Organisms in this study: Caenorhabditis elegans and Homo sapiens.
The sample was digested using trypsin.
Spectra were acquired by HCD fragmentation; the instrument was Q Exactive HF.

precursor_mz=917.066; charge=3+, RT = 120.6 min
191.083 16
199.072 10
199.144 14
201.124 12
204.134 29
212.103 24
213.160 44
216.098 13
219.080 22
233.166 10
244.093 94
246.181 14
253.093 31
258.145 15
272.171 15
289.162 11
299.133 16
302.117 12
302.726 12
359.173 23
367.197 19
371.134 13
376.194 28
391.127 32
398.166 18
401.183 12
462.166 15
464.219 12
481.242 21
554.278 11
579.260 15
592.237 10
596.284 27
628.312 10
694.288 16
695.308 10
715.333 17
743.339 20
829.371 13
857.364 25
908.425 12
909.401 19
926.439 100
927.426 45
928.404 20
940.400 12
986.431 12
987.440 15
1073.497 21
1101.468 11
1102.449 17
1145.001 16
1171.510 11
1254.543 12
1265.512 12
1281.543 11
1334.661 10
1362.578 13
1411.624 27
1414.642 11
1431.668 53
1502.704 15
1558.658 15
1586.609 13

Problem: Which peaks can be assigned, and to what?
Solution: 204.134 y2, 367.197 y3, 481.242 y4, 628.312 y5, 715.333 y6, 829.371 y7, 926.439 y8, 1073.497 y9, 1431.668 y12, 1502.704 y13, 244.093 b3, 391.127 b4, 462.166 b5, 464.219 y4-NH3, 908.425 y8-H2O, 909.401 y8-NH3, 1414.642 y12-NH3, 743.339 y13-NH3(2+), 1171.510 y20-NH3(2+), 398.166 b5-CH4SO, 216.098 a3, 191.083 internal-AM[+15.9949]-CO, 212.103 internal-PN, 219.080 internal-AM[+15.9949], 299.133 internal-PNS, 359.173 internal-PNF

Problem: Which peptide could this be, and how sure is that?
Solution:
* DGAM[+15.9949]AYDNQQHAPNFFPNSFNYGK - 0.99

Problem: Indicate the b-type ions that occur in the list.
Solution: b3, b4 and b5.

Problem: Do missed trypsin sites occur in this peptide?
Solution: Missed sites: 0.

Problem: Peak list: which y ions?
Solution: y2, y3, y4, y5, y6, y7, y8, y9, y12 and y13.